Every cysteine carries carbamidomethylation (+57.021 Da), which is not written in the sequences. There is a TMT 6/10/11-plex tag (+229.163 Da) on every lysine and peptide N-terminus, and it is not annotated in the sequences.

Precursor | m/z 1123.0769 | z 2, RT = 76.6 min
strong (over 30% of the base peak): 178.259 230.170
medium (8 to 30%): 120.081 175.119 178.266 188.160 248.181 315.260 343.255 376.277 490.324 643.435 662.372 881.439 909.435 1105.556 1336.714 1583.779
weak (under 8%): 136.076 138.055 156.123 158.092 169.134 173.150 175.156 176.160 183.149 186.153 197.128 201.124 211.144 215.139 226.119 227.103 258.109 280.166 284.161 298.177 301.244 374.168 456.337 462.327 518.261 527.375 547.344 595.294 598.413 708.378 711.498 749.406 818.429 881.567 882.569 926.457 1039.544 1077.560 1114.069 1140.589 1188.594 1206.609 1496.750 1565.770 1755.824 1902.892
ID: LFGDSCPVTLSSFLTSER
Probability correct: 0.99
Not ruled out: none
PTMs: only the fixed ones; Chemical formula: C96[13C]4H158N23[15N]O32S; Share of listed intensity explained: 66%; Bond coverage: 10 of 17; Observed mass: 2244.139 Da
Matched peaks:
175.119 y1
926.457 y8
1039.544 y9
1140.589 y10
1336.714 y12
1496.750 y13
1583.779 y14
1755.824 y16
1902.892 y17
343.255 b1
490.324 b2
547.344 b3
662.372 b4
749.406 b5
909.435 b6
1105.556 b8
1206.609 b9
158.092 y1-NH3
374.168 y3-NH3
1565.770 y14-H2O
1188.594 b9-H2O
315.260 a1
462.327 a2
881.439 a6
1077.560 a8
1114.069 p-H2O^2
169.134 int. PV-CO
197.128 int. PV
201.124 int. VT
215.139 int. TL
280.166 int. PVT-H2O
298.177 int. PVT
120.081 immonium F
230.170 whole tag

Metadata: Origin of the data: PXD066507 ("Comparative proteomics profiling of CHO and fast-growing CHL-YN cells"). The sample comes from Cricetulus griseus. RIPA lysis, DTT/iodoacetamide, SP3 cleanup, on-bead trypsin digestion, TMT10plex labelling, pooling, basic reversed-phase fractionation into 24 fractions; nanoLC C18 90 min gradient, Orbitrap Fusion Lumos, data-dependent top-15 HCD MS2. The sample: tmt channels: CHO-K1-IgG cells, CHL-YN-IgG cells, lung tissue (triplicates); fraction: 24. Proteolysis was carried out with trypsin. These are HCD spectra acquired on Orbitrap Fusion Lumos.